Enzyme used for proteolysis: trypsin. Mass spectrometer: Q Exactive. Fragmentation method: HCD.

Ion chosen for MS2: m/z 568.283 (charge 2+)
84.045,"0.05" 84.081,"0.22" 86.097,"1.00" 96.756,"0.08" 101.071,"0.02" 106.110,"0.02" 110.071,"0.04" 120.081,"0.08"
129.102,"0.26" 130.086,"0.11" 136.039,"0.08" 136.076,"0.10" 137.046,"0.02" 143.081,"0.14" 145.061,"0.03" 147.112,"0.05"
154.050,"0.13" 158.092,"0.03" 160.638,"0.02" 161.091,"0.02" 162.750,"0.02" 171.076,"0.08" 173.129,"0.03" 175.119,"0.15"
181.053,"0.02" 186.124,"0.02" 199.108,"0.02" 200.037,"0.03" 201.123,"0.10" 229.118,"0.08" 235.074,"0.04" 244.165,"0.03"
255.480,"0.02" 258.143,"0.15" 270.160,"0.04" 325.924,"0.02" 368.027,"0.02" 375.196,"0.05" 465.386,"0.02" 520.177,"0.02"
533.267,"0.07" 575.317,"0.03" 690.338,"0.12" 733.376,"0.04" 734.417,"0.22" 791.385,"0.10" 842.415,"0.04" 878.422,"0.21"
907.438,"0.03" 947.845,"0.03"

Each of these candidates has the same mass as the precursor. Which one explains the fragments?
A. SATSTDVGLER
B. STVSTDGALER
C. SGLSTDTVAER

C = SGLSTDTVAER.

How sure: 0.99
Peaks accounted for: 84.05 is imm E-H2O | 86.10 is imm L/I | 145.06 is b2+ | 158.09 is y1-NH3+ | 173.13 is internal-LS-CO | 175.12 is y1+ | 201.12 is internal-LS | 258.14 is b3+ | 375.20 is y3+ | 575.32 is y5+ | 690.34 is y6+ | 791.39 is y7+ | 878.42 is y8+